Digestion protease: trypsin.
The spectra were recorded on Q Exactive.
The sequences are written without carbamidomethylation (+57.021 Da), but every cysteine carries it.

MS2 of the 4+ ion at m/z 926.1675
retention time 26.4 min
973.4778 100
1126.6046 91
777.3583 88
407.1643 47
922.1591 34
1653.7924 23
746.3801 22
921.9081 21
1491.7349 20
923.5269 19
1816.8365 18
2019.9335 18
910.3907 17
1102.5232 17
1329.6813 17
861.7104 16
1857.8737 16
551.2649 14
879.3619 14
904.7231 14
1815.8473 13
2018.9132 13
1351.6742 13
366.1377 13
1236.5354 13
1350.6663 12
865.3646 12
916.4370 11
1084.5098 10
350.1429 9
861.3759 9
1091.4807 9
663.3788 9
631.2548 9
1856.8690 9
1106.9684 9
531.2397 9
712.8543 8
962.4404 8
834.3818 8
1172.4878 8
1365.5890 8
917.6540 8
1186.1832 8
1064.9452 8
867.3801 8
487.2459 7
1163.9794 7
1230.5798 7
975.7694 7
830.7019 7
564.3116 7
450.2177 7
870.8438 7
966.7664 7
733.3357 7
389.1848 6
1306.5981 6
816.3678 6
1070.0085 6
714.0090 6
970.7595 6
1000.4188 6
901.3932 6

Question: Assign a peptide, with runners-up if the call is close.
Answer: KGTEDTTTQENNEDGHIEETNKQEPVPETSTDK
ID confidence: near certain

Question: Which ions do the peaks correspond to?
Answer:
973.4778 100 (y9)
1126.6046 91 (?)
777.3583 88 (y7)
407.1643 47 (?)
922.1591 34 (p-NH3++++ isotope)
1653.7924 23 (?)
746.3801 22 (?)
921.9081 21 (p-NH3++++)
1491.7349 20 (?)
923.5269 19 (?)
1816.8365 18 (?)
2019.9335 18 (?)
910.3907 17 (b24+++)
1102.5232 17 (y10)
1329.6813 17 (?)
861.7104 16 (?)
1857.8737 16 (?)
551.2649 14 (y5)
879.3619 14 (b16++)
904.7231 14 (?)
1815.8473 13 (?)
2018.9132 13 (?)
1351.6742 13 (?)
366.1377 13 (?)
1236.5354 13 (b22++)
1350.6663 12 (?)
865.3646 12 (?)
916.4370 11 (y16++)
1084.5098 10 (y10-H2O)
350.1429 9 (?)
861.3759 9 (?)
1091.4807 9 (b10)
663.3788 9 (?)
631.2548 9 (internal PETSTD)
1856.8690 9 (?)
1106.9684 9 (?)
531.2397 9 (b5)
712.8543 8 (?)
962.4404 8 (b9)
834.3818 8 (b8)
1172.4878 8 (b21++)
1365.5890 8 (?)
917.6540 8 (?)
1186.1832 8 (?)
1064.9452 8 (b19++)
867.3801 8 (b23+++)
487.2459 7 (y9++)
1163.9794 7 (b21-NH3++)
1230.5798 7 (y11)
975.7694 7 (b26+++)
830.7019 7 (?)
564.3116 7 (?)
450.2177 7 (y4)
870.8438 7 (b16-NH3++)
966.7664 7 (?)
733.3357 7 (b7)
389.1848 6 (y7++)
1306.5981 6 (?)
816.3678 6 (b8-H2O)
1070.0085 6 (y19++)
714.0090 6 (?)
970.7595 6 (?)
1000.4188 6 (b18++)
901.3932 6 (?)

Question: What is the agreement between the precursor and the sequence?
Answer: Calculated m/z: 926.1688; error: -1.4 ppm.

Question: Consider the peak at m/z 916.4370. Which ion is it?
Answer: The ion at m/z 916.4370 is y16++, corresponding to the last 16 residues (EETNKQEPVPETSTDK), charge 2+.